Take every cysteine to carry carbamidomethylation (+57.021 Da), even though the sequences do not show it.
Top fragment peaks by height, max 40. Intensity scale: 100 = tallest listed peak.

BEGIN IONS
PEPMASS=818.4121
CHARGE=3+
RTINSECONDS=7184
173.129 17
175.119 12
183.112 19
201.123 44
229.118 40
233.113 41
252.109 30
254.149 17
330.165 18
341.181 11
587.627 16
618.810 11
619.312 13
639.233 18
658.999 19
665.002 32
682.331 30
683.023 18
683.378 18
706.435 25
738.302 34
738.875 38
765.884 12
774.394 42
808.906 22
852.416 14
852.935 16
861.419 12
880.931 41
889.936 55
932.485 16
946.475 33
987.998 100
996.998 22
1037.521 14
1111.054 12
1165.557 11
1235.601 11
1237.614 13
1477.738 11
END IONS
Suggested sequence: NHEEEVKGLQAQIASSGLTVEVD 0.99
Modified residues: none
Elemental formula: C103H169N29O40
Error: +2.6 ppm
Intensity explained: 74%
From protein: Keratin, type I cytoskeletal 18 (KRT18, P05783)
Position in protein: 216-238
Termini: one end was not made by the enzyme
Order taken from the database: N1-H2, K7-A11, V20-E21, V22-D23
Fragment annotation: 173.129: TV-CO internal, 183.112: TV-H2O internal, 201.123: TV internal, 229.118: EV internal, 233.113: y2, 252.109: b2, 330.165: TVE internal, 639.233: b5, 682.331: b12(2+), 738.302: b6, 738.875: b13(2+), 765.884: b14-NH3(2+), 774.394: b14(2+), 808.906: b15-H2O(2+), 852.416: b16-H2O(2+), 861.419: b16(2+), 880.931: b17-H2O(2+), 889.936: b17(2+), 946.475: b18(2+), 987.998: b19-H2O(2+), 996.998: b19(2+), 1037.521: b20-H2O(2+), 1111.054: b21(2+), 1235.601: b11

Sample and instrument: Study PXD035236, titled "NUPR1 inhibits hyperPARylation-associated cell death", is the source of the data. The origin of the sample is Homo sapiens. Sample details: strain: MiaPaCa-2; material: cell lysate immunoprecipitate; genotype: Flag-NUPR1 overexpression; treatment: glucose starvation; time: 24 h; extract: anti-Flag immunoprecipitation. The proteins had been digested by trypsin. Acquired on Q Exactive Plus with HCD.